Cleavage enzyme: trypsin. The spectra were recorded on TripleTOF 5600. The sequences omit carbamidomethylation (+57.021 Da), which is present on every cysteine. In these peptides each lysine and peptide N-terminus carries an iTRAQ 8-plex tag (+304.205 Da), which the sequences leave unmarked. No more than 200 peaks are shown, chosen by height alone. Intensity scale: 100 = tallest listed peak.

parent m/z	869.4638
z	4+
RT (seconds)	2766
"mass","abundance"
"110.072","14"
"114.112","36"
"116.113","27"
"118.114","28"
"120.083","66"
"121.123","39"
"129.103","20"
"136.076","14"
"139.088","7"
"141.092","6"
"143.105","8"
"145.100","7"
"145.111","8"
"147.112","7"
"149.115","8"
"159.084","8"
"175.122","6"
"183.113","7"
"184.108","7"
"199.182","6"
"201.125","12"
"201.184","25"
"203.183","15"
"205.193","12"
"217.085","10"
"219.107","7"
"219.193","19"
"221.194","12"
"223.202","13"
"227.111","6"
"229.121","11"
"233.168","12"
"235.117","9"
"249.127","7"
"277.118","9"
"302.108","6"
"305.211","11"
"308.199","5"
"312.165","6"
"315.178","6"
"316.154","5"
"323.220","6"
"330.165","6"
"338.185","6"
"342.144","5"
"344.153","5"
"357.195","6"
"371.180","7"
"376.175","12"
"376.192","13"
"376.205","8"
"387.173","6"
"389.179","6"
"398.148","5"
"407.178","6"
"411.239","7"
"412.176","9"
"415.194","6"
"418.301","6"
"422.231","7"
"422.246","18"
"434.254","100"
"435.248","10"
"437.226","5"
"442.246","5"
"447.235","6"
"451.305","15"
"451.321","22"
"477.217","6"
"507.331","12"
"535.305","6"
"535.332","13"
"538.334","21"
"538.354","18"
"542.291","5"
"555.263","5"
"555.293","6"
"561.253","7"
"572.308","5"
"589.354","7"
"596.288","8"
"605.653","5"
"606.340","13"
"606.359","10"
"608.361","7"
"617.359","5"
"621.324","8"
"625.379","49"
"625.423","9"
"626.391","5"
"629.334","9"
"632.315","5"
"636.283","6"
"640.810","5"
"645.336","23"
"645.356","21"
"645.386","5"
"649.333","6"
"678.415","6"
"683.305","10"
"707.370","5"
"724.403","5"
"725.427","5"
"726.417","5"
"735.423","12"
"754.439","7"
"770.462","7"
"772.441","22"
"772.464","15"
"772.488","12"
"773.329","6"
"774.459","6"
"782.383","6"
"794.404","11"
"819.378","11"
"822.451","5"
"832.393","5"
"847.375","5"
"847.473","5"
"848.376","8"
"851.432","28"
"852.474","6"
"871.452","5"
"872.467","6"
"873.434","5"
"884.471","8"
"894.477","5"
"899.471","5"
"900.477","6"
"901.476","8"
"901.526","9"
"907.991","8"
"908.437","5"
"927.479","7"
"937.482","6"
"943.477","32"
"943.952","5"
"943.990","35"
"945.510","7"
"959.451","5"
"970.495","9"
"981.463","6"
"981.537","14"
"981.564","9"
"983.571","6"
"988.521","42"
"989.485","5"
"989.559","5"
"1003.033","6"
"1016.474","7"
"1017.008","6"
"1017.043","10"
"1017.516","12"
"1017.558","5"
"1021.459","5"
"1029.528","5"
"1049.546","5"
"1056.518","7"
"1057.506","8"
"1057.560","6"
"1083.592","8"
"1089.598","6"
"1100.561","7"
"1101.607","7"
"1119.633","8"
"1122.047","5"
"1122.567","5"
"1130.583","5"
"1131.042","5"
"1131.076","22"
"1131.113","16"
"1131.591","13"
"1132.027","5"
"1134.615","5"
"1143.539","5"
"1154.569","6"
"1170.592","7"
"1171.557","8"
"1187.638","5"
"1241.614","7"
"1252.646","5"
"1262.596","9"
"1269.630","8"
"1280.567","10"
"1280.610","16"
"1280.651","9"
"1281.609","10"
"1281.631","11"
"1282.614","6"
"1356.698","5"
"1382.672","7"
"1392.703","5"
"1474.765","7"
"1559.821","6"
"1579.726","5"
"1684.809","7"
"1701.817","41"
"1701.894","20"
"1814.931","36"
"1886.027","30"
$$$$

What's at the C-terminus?
Lysine (K)

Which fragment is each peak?
451.32 -> y1; 538.35 -> y2; 625.38 -> y3; 772.44 -> y4; 901.48 -> y5; 988.52 -> y6; 1101.61 -> y7; 434.25 -> b1; 645.36 -> b3; 927.48 -> b6; 1056.52 -> b7; 1143.54 -> b8; 1280.61 -> b9; 640.81 -> b9++; 794.40 -> b12++; 1701.82 -> b13; 851.43 -> b13++; 1814.93 -> b14; 943.48 -> b15++; 1017.04 -> b16++; 1131.08 -> b18++; 1187.64 -> b19++; 608.36 -> y3-NH3; 754.44 -> y4-H2O; 884.47 -> y5-NH3; 442.25 -> y5-H2O++; 970.50 -> y6-H2O; 1083.59 -> y7-H2O; 542.29 -> y7-H2O++; 822.45 -> y12-NH3++; 1089.60 -> y17-NH3++; 724.40 -> b4-H2O; 1262.60 -> b9-H2O; 1684.81 -> b13-NH3; 899.47 -> b14-NH3++; 1122.57 -> b18-NH3++; 617.36 -> a3; 330.17 -> int(LSE); 606.36 -> int(PPLNLA); 110.07 -> immonium H; 305.21 -> whole tag; 114.11 -> reporter; 116.11 -> reporter; 118.11 -> reporter; 1281.61 -> b9 13C; 1282.61 -> b9 13C2

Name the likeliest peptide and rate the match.
  EPNPQGESHPPLNLAFLDILSEFSSK (firm)

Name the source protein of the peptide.
Cohesin subunit SA (STAG2, A0ABI7W2L4), residues 984 to 1009.

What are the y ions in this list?
y1, y2, y3, y4, y5, y6 and y7.

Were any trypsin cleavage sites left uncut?
There are none.